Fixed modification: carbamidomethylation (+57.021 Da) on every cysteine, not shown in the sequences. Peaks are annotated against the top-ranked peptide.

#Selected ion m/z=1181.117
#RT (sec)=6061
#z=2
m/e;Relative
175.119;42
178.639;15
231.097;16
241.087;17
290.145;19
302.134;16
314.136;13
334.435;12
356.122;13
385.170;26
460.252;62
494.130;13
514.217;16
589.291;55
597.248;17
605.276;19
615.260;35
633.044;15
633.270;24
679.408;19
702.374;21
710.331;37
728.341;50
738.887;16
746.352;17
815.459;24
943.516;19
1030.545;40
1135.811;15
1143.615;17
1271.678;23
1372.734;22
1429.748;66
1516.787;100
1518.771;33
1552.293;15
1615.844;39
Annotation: y1 +R at 175.119; y2 +D at 290.145; y4 +GL at 460.252; y5 +E at 589.291; y6 +I at 702.374; y7 +L at 815.459; y8 +Q at 943.516; y9 +S at 1030.545; y10 +L at 1143.615; y11 +Q at 1271.678; y12 +T at 1372.734; y13 +G at 1429.748; y14 +S at 1516.787; y15 +V at 1615.844; b3 +SDV at 302.134; b6 +TET at 633.270; b7 +L at 746.352; b4-H2O at 385.170; b5-H2O at 514.217; b6-H2O at 615.260; b7-H2O at 728.341; a6 at 605.276; internal-TE at 231.097
Sequence: SDVTETLVSGTQLSQLIEGLDR
Reliability: 99%
Modifications: none | Chemical formula: C99H169N27O39 | Calculated monoisotopic mass: 2360.2071 Da | Explained intensity: 76% | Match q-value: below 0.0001 | Protein match: Neogenin (NEO1, Q92859) | Neutral mass: 2360.219 Da

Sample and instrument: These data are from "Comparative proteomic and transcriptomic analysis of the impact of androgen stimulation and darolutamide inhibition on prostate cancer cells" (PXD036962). The analysed material came from Homo sapiens. Experimental condition: strain: VCaP; material: prostate cancer cell line. The enzyme used for digestion was trypsin. Note that the data were acquired on Q Exactive Plus with HCD fragmentation.